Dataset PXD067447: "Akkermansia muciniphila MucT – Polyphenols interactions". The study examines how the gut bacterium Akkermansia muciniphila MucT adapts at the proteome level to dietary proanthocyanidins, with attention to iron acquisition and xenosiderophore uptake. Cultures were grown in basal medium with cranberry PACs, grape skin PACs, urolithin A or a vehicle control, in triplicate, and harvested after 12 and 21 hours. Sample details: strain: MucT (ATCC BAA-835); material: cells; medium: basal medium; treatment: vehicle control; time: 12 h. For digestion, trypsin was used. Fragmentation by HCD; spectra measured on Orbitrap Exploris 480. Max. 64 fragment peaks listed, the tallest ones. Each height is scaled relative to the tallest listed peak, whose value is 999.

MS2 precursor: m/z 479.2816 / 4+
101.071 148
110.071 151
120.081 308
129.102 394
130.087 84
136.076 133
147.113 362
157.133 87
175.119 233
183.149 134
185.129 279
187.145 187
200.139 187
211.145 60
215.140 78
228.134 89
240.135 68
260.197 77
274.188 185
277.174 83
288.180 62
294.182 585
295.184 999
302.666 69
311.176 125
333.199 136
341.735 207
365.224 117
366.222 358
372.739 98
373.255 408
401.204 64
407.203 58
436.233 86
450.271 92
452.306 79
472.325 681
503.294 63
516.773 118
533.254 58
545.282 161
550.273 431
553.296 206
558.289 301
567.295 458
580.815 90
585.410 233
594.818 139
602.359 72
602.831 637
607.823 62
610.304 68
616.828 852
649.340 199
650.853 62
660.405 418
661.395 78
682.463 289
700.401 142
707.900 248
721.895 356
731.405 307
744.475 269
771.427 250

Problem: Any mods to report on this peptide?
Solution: Nope.

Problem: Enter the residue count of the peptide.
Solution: Its length is 17 residues.

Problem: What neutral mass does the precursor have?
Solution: The expression (m/z − 1.00728) × 4 evaluates to 1913.097 Da.

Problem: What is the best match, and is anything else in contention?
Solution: ELGRHRPGETVPLVVVR
ID confidence: almost certain

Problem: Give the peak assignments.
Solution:
110.071,Imm-H
175.119,y1
215.140,a2
274.188,y2
341.735,y6 2+
373.255,y3
450.271,internal-RHR
472.325,y4
516.773,b9 2+
558.289,b10-H2O 2+
567.295,b10 2+
585.410,y5
607.823,b11-H2O 2+
616.828,b11 2+
661.395,y12 2+
682.463,y6
721.895,b13 2+
731.405,b6-H2O
771.427,b14 2+

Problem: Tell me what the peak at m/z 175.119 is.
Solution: The ion at m/z 175.119 is y1, corresponding to the last residue (R), charge 1+.

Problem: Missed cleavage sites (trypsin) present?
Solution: Cleavage did not occur after R4; the total is 1.